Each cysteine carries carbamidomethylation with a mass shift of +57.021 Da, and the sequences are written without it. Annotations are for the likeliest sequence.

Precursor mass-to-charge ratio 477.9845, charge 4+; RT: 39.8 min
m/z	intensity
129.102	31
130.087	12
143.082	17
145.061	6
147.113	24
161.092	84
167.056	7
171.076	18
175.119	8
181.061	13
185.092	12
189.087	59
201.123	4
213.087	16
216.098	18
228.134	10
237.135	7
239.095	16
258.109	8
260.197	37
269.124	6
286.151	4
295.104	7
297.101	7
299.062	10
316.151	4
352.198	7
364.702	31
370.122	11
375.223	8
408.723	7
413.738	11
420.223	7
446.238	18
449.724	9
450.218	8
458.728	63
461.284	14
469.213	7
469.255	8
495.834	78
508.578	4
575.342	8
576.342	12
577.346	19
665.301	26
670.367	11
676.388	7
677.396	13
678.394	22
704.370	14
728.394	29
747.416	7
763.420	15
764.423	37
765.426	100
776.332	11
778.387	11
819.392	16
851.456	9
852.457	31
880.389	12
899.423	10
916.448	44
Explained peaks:
147.113	y1
461.284	y4
704.370	y6
819.392	y7
916.448	y8
458.728	y8^2
508.578	y13^3
216.098	b2
880.389	b8
129.102	y1-H2O
130.087	y1-NH3
899.423	y8-NH3
449.724	y8-H2O^2
450.218	y8-NH3^2
Likeliest peptide: SQGLHENNIPDNETGRK (prob. 99%)
Elemental formula: C77H125N27O30 | Calculated monoisotopic mass: 1907.9086 Da | Error: +0.2 ppm | Bonds covered: 8 of 16 | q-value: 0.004 | Protein match: Vasculin (GPBP1, Q86WP2) | Taxon: Homo sapiens | Measured neutral mass: 1907.909 Da | Residues whose order the peaks leave open: S1-Q2, G3-L4, H5-N8, N12-E13, T14-R16

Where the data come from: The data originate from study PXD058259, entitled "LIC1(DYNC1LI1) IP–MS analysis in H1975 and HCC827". Organism(s): Homo sapiens. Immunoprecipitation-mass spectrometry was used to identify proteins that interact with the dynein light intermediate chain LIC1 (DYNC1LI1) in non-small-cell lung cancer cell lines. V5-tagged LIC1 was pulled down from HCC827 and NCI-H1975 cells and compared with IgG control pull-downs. The sample: strain: NCI-H1975; material: cell lysate immunoprecipitate; extract: anti-V5 immunoprecipitation, in-gel digest. The proteins had been digested by trypsin. Fragmentation used: HCD.